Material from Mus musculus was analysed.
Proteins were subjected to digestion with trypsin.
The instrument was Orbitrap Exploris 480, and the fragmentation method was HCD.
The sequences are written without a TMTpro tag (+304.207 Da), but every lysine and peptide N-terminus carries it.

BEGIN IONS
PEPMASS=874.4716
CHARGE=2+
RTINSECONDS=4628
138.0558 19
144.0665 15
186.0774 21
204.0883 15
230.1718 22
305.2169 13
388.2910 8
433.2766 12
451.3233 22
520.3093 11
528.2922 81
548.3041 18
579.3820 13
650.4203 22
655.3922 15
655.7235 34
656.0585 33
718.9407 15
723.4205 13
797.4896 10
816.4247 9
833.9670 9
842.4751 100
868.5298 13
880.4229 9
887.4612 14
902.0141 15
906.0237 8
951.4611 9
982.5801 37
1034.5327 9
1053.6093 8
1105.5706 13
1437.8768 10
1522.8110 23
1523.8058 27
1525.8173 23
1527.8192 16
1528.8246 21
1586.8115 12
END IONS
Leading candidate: QDM(ox)ANAFAQK
Estimated probability: 0.99
Modifications: oxidation on M3 | Mass error: +3.8 ppm | Matched intensity: 43% | Backbone bonds with an ion: 9 of 9 | Observed mass: 1746.929 Da | Residues whose order the peaks leave open: none
Peak identities: precursor-64^2 (842.4751), y6 (982.5801), y3 (650.4203), y1 (451.3233), b2 (548.3041), b6-64 (887.4612), b8-64 (1105.5706), tag ion (305.2169), y2 (579.3820), y5 (868.5298), b1 (433.2766), a2 (520.3093), y4 (797.4896), b5-64 (816.4247), b6 (951.4611), b5 (880.4229), b7-64 (1034.5327), y7 (1053.6093)